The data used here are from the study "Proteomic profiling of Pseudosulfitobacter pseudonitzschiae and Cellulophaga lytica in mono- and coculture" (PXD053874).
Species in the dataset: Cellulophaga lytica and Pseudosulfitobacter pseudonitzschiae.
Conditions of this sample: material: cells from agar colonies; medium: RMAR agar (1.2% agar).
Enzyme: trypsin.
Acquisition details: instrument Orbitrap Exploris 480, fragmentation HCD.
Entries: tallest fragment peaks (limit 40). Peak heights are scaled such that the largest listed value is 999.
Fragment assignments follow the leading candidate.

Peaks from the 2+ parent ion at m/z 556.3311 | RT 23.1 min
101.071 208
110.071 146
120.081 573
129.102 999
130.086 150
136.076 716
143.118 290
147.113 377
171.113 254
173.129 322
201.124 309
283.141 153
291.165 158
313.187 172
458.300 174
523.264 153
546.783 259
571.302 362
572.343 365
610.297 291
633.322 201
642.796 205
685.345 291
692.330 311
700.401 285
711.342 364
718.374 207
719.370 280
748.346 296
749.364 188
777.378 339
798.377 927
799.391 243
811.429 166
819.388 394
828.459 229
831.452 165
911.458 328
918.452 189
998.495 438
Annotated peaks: 147.113 [y1 +K]; 458.300 [y4 +PTL]; 572.343 [y5 +N]; 700.401 [y6 +Q]; 828.459 [y7 +Q]; 171.113 [b2 +GL]; 129.102 [y1-H2O]; 130.086 [y1-NH3]; 811.429 [y7-NH3]; 143.118 [a2]; 101.071 [Imm-Q]
Interpretation: GLLQQNPTLK (prob. 0.99)
Mods: none
Precursor mass error: +7.1 ppm
Intensity explained: 28%
Bonds covered: 6 of 9
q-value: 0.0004
Neutral mass: 1110.648 Da
Order not fixed by the main ion series: G1-L2, P7-L9